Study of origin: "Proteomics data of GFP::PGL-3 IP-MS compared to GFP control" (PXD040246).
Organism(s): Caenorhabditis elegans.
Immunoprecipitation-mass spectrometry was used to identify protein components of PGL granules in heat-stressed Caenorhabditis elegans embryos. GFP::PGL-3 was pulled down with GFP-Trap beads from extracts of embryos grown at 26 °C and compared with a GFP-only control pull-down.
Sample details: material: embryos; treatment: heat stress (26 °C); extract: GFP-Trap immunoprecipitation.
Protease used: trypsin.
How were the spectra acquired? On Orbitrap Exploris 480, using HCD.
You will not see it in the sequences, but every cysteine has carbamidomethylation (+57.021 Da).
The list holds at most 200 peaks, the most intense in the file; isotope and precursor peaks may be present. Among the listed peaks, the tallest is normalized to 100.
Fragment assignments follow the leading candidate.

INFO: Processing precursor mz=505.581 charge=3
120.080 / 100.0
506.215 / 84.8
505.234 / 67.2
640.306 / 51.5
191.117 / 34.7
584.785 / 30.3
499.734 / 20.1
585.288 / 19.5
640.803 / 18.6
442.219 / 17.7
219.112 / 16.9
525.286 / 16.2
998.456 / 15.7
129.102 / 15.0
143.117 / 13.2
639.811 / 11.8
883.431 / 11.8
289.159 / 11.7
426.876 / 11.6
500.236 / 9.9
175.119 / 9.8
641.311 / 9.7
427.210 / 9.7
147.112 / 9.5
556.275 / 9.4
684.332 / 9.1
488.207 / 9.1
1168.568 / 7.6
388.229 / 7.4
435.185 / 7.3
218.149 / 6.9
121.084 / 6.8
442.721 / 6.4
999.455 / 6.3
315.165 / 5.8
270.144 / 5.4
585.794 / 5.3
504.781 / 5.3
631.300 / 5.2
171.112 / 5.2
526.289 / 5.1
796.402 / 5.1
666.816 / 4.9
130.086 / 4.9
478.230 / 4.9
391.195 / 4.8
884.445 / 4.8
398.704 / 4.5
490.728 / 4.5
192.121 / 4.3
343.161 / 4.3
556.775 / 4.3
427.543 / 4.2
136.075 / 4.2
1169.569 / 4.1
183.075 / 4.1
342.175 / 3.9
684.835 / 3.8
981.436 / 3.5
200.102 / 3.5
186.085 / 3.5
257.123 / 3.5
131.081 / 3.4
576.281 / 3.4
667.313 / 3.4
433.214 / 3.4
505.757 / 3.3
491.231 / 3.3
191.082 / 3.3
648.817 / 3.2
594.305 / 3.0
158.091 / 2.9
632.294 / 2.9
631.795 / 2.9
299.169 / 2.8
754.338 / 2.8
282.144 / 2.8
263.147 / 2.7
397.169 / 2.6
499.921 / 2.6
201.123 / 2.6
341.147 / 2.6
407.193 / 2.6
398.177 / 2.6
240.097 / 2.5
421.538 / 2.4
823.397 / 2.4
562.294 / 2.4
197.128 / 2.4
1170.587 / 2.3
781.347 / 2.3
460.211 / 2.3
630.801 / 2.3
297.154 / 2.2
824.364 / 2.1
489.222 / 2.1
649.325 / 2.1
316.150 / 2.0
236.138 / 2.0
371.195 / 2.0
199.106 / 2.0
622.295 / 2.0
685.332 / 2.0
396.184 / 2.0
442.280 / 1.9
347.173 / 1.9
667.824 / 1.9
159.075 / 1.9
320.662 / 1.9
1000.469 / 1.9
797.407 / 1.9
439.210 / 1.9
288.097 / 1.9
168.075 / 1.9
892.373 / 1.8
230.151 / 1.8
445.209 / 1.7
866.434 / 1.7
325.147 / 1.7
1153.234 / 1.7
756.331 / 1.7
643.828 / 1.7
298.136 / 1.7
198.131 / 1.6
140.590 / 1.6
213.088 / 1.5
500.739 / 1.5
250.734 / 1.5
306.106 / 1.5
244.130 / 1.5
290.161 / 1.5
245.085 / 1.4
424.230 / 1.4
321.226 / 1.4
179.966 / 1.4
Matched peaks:
175.119  y1
289.159  y2
388.229  y3
525.286  y4
263.147  y4^2
640.306  y5
320.662  y5^2
796.402  y6
398.704  y6^2
883.431  y7
442.219  y7^2
998.456  y8
499.734  y8^2
556.275  y9^2
1168.568  y10
584.785  y10^2
648.817  y11^2
684.332  y12^2
219.112  b2
347.173  b3
632.294  b6
158.091  y1-17
371.195  y3-17
622.295  y5-18
433.214  y7-18^2
981.436  y8-17
490.728  y8-18^2
639.811  y11-18^2
191.117  a2
143.117  internal GL-28
171.112  internal GL
186.085  internal QG
200.102  internal AQ
257.123  internal AQG
298.136  internal LDS-18
299.169  internal QGL
316.150  internal LDS
120.080  immonium F
121.084  immonium F iso1
192.121  a2 iso1
290.161  y2 iso1
442.721  y7^2 iso1
491.231  y8-18^2 iso1
500.236  y8^2 iso1
500.739  y8^2 iso2
526.289  y4 iso1
556.775  y9^2 iso1
585.288  y10^2 iso1
585.794  y10^2 iso2
641.311  y5 iso1
684.835  y12^2 iso1
685.332  y12^2 iso2
797.407  y6 iso1
999.455  y8 iso1
1169.569  y10 iso1
Putative peptide: FAQGLDSK[+27.9949]DHVNR (good)
Chemical formula: C64H99N21O22 | Backbone bonds with an ion: 12 of 12 | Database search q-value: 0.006 | Residues the ladder does not order: none